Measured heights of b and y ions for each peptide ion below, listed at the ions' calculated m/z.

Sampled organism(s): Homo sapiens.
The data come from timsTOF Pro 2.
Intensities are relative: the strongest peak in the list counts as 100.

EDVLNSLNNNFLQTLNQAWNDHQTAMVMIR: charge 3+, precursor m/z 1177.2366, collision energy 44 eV
344.1452: 65 = b3
411.2222: 59 = y7++
419.2435: 58 = y3
457.2293: 57 = b4
518.3119: 25 = y4
571.2722: 32 = b5
658.3043: 51 = b6
658.3159: 71 = y11++
751.3556: 71 = y12++
771.3883: 53 = b7
821.4372: 24 = y7
885.4312: 70 = b8
964.4669: 76 = y16++
1014.9907: 67 = y17++
1079.0200: 84 = y18++
1135.5621: 85 = y19++
1315.6245: 18 = y11
1323.1392: 32 = y22++
1380.1606: 54 = y23++
1436.7028: 100 = y24++

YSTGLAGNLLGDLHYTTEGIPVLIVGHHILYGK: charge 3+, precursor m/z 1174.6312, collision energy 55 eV
480.2816: 100 = y4
593.2930: 61 = b6
867.4835: 88 = y7
877.4414: 54 = b9
924.5050: 54 = y8
1023.5734: 72 = y9
1136.6575: 61 = y10
1162.5739: 46 = b12
1249.7416: 42 = y11
1266.6841: 80 = y23++
1275.6580: 8 = b13
1299.6943: 98 = b25++
1445.8628: 37 = y13
1500.8190: 48 = y28++

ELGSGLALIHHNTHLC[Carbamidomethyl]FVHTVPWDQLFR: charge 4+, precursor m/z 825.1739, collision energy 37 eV
243.1339: 56 = b2
387.1874: 47 = b4
435.2714: 39 = y3
481.2481: 52 = y7++
530.7823: 55 = y8++
557.2930: 53 = b6
563.3300: 37 = y4
628.3301: 41 = b7
649.8356: 50 = y10++
678.3569: 35 = y5
852.9194: 38 = y13++
854.4982: 21 = b9
864.4363: 29 = y6
961.4890: 100 = y7
1000.5122: 61 = b18++
1028.5148: 35 = y16++
1060.5575: 49 = y8
1069.0416: 13 = b19++
1085.5361: 74 = y17++
1161.6051: 19 = y9
1169.0997: 40 = b21++
1242.6589: 5 = b12
1298.6641: 14 = y10

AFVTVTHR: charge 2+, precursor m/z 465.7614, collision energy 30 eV
219.1128: 15 = b2
413.2256: 13 = y3
419.2289: 5 = b4
512.2939: 8 = y4
613.3416: 100 = y5
712.4100: 41 = y6
859.4785: 4 = y7

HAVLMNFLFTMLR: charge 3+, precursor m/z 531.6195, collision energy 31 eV
288.2030: 64 = y2
419.2435: 42 = y3
421.2558: 78 = b4
520.2912: 17 = y4
521.2811: 34 = y8++
552.2963: 45 = b5
666.3392: 59 = b6
667.3596: 95 = y5
780.4437: 100 = y6
813.4076: 46 = b7
1041.5551: 15 = y8

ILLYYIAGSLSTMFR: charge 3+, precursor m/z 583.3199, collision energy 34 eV
322.1874: 99 = y2
340.2595: 100 = b3
453.2278: 47 = y3
503.3228: 42 = b4
554.2755: 70 = y4
641.3076: 41 = y5
666.3861: 62 = b5
754.3916: 48 = y6
779.4702: 9 = b6
841.4236: 26 = y7
898.4451: 71 = y8
969.4822: 100 = y9
1082.5663: 47 = y10
1245.6296: 25 = y11

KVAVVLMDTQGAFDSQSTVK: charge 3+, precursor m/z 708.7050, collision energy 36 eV
398.2762: 28 = b4
434.2609: 40 = y4
456.2271: 5 = y8++
479.2755: 100 = b9++
491.7456: 47 = y9++
497.3446: 21 = b5
520.2563: 39 = y10++
562.3195: 58 = y5
584.2856: 49 = y11++
610.4286: 78 = b6
634.8095: 47 = y12++
649.3515: 23 = y6
741.4691: 45 = b7
757.8432: 41 = y14++
764.3785: 36 = y7
814.3853: 43 = y15++
856.4961: 33 = b8
911.4469: 70 = y8
913.4537: 70 = y17++
957.5438: 29 = b9
982.4840: 36 = y9
1039.5055: 30 = y10
1085.6023: 39 = b10
1213.6609: 49 = b12

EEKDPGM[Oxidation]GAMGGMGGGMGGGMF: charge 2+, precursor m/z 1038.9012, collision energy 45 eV
297.1267: 100 = y2
411.1697: 47 = y4
468.1911: 45 = y5
502.2144: 70 = b4
656.2531: 65 = y7
713.2745: 64 = y8
770.2960: 94 = y9
803.3240: 70 = b7
901.3365: 30 = y10
931.3826: 39 = b9
958.3580: 74 = y11
1015.3794: 63 = y12
1062.4231: 18 = b10
1119.4446: 58 = b11
1146.4199: 57 = y13
1176.4659: 67 = b12
1274.4785: 55 = y15
1364.5280: 75 = b14
1421.5139: 41 = y16
1575.5881: 29 = y18
1609.6113: 28 = b17

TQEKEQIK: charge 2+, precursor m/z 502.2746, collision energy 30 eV
260.1969: 88 = y2
388.2554: 84 = y3
487.2511: 85 = b4
517.2980: 64 = y4
616.2937: 50 = b5
645.3930: 100 = y5
744.3522: 68 = b6
774.4356: 77 = y6
902.4942: 8 = y7

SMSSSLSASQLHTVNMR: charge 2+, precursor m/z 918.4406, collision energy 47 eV
393.1439: 50 = b4
420.2024: 84 = y3
480.1759: 100 = b5
519.2708: 85 = y4
620.3185: 23 = y5
680.2920: 51 = b7
751.3291: 61 = b8
757.3774: 88 = y6
870.4614: 84 = y7
998.5200: 64 = y8
1079.5038: 85 = b11
1085.5520: 54 = y9
1156.5891: 9 = y10
1216.5626: 42 = b12
1243.6212: 43 = y11
1416.6787: 38 = b14